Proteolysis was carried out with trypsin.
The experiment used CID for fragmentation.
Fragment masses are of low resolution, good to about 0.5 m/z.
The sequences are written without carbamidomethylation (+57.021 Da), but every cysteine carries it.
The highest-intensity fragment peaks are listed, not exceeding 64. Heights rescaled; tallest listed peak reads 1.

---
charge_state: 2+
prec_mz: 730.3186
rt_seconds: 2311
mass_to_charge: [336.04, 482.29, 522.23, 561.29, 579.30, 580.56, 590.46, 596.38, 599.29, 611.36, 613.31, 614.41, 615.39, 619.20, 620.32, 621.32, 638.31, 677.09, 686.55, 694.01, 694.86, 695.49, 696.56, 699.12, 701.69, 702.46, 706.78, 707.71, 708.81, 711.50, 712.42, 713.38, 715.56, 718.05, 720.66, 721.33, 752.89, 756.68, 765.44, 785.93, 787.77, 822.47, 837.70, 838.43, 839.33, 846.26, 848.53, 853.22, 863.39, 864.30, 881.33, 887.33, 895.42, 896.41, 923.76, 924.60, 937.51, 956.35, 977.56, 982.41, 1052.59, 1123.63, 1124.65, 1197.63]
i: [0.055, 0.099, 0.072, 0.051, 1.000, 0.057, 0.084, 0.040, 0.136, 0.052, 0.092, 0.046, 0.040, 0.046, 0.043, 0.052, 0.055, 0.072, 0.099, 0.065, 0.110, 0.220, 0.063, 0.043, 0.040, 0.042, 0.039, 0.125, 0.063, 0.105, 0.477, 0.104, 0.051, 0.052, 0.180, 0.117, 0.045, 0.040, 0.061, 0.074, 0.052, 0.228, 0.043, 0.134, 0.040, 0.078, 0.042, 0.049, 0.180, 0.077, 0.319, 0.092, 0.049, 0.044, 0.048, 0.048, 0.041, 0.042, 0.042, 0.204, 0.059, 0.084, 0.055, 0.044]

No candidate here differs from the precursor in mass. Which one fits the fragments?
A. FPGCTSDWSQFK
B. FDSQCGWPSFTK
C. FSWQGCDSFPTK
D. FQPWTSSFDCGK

B
Series b and y, matched ions: 3 for A, 10 for B, 4 for C and 1 for D.

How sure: 99%
Peak labels: y4 at 482.29, y5-H2O at 561.29, y5 at 579.30, y10-H2O²⁺ at 590.46, y10²⁺ at 599.29, b5-NH3 at 621.32, b5 at 638.31, parent-H2O²⁺ at 721.33, y6 at 765.44, y7 at 822.47, b7-H2O at 863.39, b7 at 881.33, y8 at 982.41, y10 at 1197.63